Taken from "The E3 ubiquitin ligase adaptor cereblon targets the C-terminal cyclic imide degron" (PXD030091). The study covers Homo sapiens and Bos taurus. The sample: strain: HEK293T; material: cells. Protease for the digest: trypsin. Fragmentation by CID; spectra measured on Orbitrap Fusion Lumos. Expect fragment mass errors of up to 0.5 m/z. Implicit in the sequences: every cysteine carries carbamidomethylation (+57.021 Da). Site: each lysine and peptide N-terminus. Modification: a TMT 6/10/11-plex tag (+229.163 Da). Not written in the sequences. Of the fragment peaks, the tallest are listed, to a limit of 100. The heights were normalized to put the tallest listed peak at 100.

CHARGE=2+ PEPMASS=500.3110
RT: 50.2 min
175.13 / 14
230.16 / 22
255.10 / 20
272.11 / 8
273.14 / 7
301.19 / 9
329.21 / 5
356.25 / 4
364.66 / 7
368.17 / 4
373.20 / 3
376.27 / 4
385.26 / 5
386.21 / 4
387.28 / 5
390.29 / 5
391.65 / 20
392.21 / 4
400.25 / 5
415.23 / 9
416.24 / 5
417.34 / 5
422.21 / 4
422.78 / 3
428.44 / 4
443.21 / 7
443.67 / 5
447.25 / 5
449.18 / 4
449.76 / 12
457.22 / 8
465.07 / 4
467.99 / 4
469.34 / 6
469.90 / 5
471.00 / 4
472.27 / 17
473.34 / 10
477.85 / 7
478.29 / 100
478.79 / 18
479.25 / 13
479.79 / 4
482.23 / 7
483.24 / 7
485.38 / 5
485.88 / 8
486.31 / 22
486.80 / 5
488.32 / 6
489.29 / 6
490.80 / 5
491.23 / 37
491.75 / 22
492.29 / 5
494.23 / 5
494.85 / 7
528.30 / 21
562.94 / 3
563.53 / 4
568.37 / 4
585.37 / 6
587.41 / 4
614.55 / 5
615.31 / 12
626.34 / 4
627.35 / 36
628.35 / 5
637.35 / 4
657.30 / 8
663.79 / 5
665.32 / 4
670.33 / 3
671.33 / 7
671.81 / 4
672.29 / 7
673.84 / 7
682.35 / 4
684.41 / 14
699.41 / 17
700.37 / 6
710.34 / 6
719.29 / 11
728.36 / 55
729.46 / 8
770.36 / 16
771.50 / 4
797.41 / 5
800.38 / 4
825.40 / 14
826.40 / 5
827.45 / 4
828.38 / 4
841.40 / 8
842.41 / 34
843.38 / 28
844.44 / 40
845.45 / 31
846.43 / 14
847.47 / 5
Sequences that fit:
#1 ANLVTPR (0.99)
Elemental formula: C41[13C]4H79N12[15N]O12; Precursor mass error: -0.1 ppm; Matched intensity: 28%; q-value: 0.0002; Observed mass: 998.607 Da
Fragment ions:
y1 175.13
y2-NH3 255.10
y2 272.11
b1 301.19
y3 373.20
a2 387.28
b2 415.23
y4 472.27
parent-H2O^2 491.23
b3 528.30
y5 585.37
b4 627.35
b4 13C 628.35
y6-NH3 682.35
y6 699.41
y6 13C 700.37
b5 728.36
b5 13C 729.46
b6 825.40
b6 13C 826.40